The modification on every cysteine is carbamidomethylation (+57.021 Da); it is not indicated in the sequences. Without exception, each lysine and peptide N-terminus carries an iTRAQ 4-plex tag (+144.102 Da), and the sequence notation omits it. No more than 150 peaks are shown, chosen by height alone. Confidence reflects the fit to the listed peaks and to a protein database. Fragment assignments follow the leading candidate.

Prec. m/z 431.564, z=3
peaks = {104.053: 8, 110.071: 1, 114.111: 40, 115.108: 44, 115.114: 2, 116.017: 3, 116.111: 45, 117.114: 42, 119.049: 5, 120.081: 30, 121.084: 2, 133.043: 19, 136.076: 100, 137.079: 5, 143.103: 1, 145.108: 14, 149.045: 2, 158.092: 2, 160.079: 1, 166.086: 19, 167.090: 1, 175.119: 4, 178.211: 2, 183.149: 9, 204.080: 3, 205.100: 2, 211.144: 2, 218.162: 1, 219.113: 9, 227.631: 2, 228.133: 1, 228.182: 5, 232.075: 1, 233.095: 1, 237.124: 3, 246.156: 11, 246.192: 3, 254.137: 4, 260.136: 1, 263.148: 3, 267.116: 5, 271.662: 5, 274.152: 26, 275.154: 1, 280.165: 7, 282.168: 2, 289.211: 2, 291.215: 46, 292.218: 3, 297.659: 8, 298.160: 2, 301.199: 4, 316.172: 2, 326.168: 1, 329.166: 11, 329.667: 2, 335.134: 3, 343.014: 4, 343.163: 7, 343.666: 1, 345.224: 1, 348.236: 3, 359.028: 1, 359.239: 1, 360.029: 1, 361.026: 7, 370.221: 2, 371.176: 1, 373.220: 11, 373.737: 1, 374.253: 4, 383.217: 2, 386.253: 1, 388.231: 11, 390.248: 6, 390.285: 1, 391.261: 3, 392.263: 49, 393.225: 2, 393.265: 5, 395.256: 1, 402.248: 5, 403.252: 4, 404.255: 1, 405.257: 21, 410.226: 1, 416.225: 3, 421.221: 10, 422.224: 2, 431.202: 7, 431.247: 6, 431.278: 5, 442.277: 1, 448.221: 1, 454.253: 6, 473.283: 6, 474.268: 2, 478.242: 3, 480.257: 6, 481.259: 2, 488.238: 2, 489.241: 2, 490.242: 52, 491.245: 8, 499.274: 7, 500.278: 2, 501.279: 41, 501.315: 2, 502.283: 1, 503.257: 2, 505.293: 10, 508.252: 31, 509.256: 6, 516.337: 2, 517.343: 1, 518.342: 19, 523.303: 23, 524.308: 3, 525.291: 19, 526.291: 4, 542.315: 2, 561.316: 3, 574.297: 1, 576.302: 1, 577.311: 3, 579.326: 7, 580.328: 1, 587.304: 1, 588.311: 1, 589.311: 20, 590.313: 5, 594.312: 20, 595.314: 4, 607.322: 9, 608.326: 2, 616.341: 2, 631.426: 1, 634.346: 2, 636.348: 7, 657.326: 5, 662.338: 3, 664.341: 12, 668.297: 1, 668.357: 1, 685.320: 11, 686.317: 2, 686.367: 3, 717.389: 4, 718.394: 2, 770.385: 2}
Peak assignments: 291.22 [y1]; 392.26 [y2]; 523.30 [y3]; 686.37 [y4]; 393.23 [y5²⁺]; 274.15 [b1]; 421.22 [b2]; 508.25 [b3]; 607.32 [b4]; 770.39 [b5]; 374.25 [y2-H2O]; 505.29 [y3-H2O]; 668.36 [y4-H2O]; 490.24 [b3-H2O]; 589.31 [b4-H2O]; 246.16 [a1]; 480.26 [a3]; 579.33 [a4]; 205.10 [internal-MT-CO]; 233.10 [internal-MT]; 104.05 [M immonium]; 120.08 [F immonium]; 136.08 [Y immonium]; 145.11 [intact tag]; 114.11 [reporter]; 115.11 [reporter]; 115.11 [reporter]; 116.11 [reporter]; 117.11 [reporter]; 121.08 [F immonium iso1]; 137.08 [Y immonium iso1]; 275.15 [b1 iso1]; 292.22 [y1 iso1]; 393.27 [y2 iso1]; 422.22 [b2 iso1]; 481.26 [a3 iso1]; 491.25 [b3-H2O iso1]; 509.26 [b3 iso1]; 524.31 [y3 iso1]; 580.33 [a4 iso1]; 590.31 [b4-H2O iso1]; 608.33 [b4 iso1]
Match: EFSVYMTK
Confidence: 99%
Modified residues: only the fixed ones | Calculated monoisotopic mass: 1291.6726 Da | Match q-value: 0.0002 | Source protein: Aspartate aminotransferase, mitochondrial (Got2, P05202) | Residues: 397-404 | Taxon: Mus musculus

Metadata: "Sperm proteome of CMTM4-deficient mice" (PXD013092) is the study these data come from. This sample is of Mus musculus origin. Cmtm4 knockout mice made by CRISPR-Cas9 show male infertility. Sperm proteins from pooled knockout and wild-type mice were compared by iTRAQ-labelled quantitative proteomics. Sample conditions: material: sperm; itraq mix: Cmtm4 knockout and wild type. The protein sample was treated with trypsin for digestion. Data were collected on Q Exactive.